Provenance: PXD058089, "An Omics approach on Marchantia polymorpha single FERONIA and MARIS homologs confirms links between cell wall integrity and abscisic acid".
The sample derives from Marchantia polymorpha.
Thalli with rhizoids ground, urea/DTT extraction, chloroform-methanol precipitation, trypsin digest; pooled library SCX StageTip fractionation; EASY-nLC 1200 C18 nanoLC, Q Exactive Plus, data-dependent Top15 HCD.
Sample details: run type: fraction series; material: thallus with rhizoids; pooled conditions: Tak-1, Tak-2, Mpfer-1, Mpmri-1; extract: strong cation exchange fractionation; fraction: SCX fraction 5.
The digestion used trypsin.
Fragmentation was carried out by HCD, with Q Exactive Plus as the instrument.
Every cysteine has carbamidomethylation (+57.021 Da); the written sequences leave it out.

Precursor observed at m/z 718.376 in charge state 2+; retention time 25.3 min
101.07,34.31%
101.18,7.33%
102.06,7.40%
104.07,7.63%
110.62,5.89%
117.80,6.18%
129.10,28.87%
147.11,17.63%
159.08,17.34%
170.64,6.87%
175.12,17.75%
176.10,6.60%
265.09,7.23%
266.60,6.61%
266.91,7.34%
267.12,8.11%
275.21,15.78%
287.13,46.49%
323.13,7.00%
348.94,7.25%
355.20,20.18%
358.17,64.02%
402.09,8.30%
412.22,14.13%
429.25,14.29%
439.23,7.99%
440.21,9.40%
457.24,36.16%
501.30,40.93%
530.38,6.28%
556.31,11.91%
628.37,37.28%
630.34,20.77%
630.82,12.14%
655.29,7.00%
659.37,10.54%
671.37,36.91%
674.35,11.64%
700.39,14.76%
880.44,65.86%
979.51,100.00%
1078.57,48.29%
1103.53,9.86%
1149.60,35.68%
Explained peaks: 147.11 = y1 +K, 275.21 = y2 +K, 501.30 = y4 +PE, 630.34 = y5 +E, 880.44 = y7 +YS, 979.51 = y8 +V, 1078.57 = y9 +V, 1149.60 = y10 +A, 159.08 = b2 +TG, 287.13 = b3 +Q, 358.17 = b4 +A, 457.24 = b5 +V, 556.31 = b6 +V, 129.10 = y1-18, 630.82 = y11-17^2, 439.23 = b5-18, 440.21 = b5-17, 429.25 = a5, 355.20 = int. PEK, 101.07 = imm. Q, 102.06 = imm. E
Proposed peptide: TGQAVVYSEPEKK
Confidence in the match: firm
Modified residues: none; Formula: C63H102N16O22; Calculated monoisotopic mass: 1434.7355 Da; Backbone bonds with an ion: 9 of 12